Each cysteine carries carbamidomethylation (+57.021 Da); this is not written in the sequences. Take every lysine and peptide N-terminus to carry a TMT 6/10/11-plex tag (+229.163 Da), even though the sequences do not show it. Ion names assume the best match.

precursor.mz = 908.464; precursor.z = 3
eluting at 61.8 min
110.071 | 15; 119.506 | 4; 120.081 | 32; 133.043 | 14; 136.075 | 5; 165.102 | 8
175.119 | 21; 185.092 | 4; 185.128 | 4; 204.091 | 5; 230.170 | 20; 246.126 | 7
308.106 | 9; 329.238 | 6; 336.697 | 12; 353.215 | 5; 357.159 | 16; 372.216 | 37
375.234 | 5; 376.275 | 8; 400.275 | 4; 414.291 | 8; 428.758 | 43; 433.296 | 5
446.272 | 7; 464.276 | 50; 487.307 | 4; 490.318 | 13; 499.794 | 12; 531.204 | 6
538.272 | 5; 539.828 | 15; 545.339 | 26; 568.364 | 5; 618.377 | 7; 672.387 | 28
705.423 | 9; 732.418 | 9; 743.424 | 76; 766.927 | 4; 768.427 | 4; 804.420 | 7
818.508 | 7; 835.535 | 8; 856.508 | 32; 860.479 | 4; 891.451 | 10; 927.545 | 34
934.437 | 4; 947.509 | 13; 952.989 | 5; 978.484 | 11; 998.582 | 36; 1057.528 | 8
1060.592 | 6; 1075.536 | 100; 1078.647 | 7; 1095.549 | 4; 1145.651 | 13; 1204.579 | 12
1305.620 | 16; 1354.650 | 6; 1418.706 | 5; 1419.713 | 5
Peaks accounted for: 1075.536 -> y11, 743.424 -> b6, 998.582 -> b9, 927.545 -> b8, 120.081 -> imm(F), 856.508 -> b7, 672.387 -> b5, 545.339 -> y5, 175.119 -> y1, 230.170 -> intact tag, 1305.620 -> y13, 133.043 -> imm(C(cam)), 1145.651 -> b10, 1204.579 -> y12, 978.484 -> y10, 891.451 -> y9, 308.106 -> int. FC, 1057.528 -> y11-H2O, 804.420 -> y8, 446.272 -> y4, 531.204 -> int. PSSGSD, 329.238 -> b1, 375.234 -> y3, 1419.713 -> y14 13C, 1418.706 -> y14, 538.272 -> y11++, 185.128 -> int. AL, 185.092 -> int. PS, 487.307 -> b3, 400.275 -> b2, 934.437 -> y18++
Putative peptide: VASGQALAAFCLTEPSSGSDVASIR (confident)
Mods: only the fixed ones; Explained intensity: 61%; Protein: Very long-chain specific acyl-CoA dehydrogenase, mitochondrial (Acadvl, P50544); Location: 206-230; Taxon: Mus musculus

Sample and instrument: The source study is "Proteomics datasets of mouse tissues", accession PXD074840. organism=Mus musculus. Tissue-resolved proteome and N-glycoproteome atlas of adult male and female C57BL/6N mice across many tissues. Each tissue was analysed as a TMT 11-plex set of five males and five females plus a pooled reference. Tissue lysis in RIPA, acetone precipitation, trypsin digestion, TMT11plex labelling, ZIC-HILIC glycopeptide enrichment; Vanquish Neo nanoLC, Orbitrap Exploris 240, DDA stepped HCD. Sample conditions: strain: C57BL/6N; sex: male and female mixed in TMT set. Protease used: trypsin. Spectra were recorded on Orbitrap Exploris 240 using HCD fragmentation.